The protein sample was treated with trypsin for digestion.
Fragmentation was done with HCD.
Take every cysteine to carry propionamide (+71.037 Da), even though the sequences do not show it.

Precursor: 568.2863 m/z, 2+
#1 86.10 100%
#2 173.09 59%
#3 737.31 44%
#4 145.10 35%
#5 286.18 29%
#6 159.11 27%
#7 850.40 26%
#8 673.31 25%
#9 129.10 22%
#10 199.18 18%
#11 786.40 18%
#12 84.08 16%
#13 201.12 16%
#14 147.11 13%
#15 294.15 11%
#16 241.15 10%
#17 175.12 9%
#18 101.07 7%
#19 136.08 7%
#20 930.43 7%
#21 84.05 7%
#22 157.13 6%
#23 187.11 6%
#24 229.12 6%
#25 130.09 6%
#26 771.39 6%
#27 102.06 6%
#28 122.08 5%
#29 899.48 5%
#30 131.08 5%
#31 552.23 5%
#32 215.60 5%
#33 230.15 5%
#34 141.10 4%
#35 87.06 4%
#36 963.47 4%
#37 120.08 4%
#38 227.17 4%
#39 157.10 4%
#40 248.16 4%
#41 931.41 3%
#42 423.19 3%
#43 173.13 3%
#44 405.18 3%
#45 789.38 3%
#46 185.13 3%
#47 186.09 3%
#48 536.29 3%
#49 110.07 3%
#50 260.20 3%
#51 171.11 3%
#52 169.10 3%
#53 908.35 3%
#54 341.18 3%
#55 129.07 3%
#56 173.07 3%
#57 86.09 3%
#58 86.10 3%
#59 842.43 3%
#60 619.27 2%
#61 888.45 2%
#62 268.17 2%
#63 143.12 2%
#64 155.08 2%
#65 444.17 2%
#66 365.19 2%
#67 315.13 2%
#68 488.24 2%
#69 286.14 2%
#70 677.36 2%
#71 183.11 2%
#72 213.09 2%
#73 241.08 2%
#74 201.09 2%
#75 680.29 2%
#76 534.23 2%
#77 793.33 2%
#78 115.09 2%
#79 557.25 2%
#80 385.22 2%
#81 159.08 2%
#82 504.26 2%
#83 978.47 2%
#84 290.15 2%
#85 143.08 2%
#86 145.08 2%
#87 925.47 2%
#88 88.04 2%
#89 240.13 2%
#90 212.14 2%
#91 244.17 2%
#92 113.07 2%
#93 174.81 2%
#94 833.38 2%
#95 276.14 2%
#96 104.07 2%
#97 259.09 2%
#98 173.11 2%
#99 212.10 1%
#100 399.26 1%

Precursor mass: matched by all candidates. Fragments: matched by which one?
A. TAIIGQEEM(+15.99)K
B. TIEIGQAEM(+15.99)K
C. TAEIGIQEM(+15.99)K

Answer: A, TAIIGQEEM(+15.99)K.

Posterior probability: 99%
Fragment assignments: imm(E-H2O) at 84.05 | imm(K-NH3) at 84.08 | imm(L/I) at 86.10 | imm(Q) at 101.07 | imm(E) at 102.06 | y1-H2O+ at 129.10 | y1-NH3+ at 130.09 | int. IG-CO at 143.12 | a2+ at 145.10 | y1+ at 147.11 | b2-H2O+ at 155.08 | int. AI-CO at 157.13 | int. IG at 171.11 | b2+ at 173.09 | int. AI at 185.13 | int. GQ at 186.09 | int. II-CO at 199.18 | int. II at 227.17 | y2-CH4SO+ at 230.15 | b3-H2O+ at 268.17 | y2-H2O+ at 276.14 | b3+ at 286.18 | y2+ at 294.15 | int. GQE at 315.13 | b4+ at 399.26 | y3-H2O+ at 405.18 | y3+ at 423.19 | int. GQEE at 444.17 | y4-CH4SO+ at 488.24 | y4-H2O+ at 534.23 | y4+ at 552.23 | y6-CH4SO+ at 673.31 | y5+ at 680.29 | y6+ at 737.31 | y7-CH4SO+ at 786.40 | y7+ at 850.40 | y8-CH4SO+ at 899.48 | y8+ at 963.47